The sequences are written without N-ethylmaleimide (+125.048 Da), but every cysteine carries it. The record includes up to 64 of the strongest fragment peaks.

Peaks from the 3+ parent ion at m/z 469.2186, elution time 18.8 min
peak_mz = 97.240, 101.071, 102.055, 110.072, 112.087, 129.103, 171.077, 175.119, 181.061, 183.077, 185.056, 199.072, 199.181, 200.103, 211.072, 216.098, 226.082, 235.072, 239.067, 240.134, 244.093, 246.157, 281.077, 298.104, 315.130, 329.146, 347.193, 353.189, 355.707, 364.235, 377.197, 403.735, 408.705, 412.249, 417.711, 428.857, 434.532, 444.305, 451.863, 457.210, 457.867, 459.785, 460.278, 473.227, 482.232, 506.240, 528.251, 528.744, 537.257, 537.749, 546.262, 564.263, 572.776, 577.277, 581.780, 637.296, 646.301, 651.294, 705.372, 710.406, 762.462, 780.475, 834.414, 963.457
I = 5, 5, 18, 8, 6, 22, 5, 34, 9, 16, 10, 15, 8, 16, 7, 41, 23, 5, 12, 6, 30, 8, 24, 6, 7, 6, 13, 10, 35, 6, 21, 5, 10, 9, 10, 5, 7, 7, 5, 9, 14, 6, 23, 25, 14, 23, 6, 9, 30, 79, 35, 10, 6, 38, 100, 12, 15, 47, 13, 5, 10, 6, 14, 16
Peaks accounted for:
175.12,y1 +R
246.16,y2 +A
377.20,y3 +M
506.24,y4 +E
577.28,y5 +A
705.37,y6 +K
353.19,y6²⁺
834.41,y7 +E
417.71,y7²⁺
963.46,y8 +E
482.23,y8²⁺
546.26,y9²⁺ +Q
581.78,y10²⁺ +A
646.30,y11²⁺ +E
244.09,b2 +NE
315.13,b3 +A
408.71,y7-H2O²⁺
473.23,y8-H2O²⁺
537.26,y9-H2O²⁺
537.75,y9-NH3²⁺
572.78,y10-H2O²⁺
637.30,y11-H2O²⁺
226.08,b2-H2O
298.10,b3-NH3
216.10,a2
200.10,int(AQ)
329.15,int(EAQ)
101.07,immonium Q
102.06,immonium E
112.09,immonium R-NH3
Leading candidate: NEAQEEKAEMAR (0.99)
Modified residues: none
Formula: C55H92N18O23S
Monoisotopic mass: 1404.6303 Da
Explained intensity: 63%
Bond coverage: 11 of 11
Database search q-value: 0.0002
Source protein: T-complex protein 1 subunit beta (CCT2, Q9W392)
Residues: 13-24
Protein's organism: Drosophila melanogaster
Measured neutral mass: 1404.634 Da
Residues whose order the peaks leave open: none

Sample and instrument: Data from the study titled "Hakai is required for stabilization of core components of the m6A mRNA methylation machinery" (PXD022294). Source species: Drosophila melanogaster. Experimental condition: strain: S2R+; material: cells; silac mix: Hakai knockdown (heavy) vs lacZ control knockdown (light), forward. Proteins were subjected to digestion with trypsin. Fragmentation: HCD; instrument: Q Exactive Plus.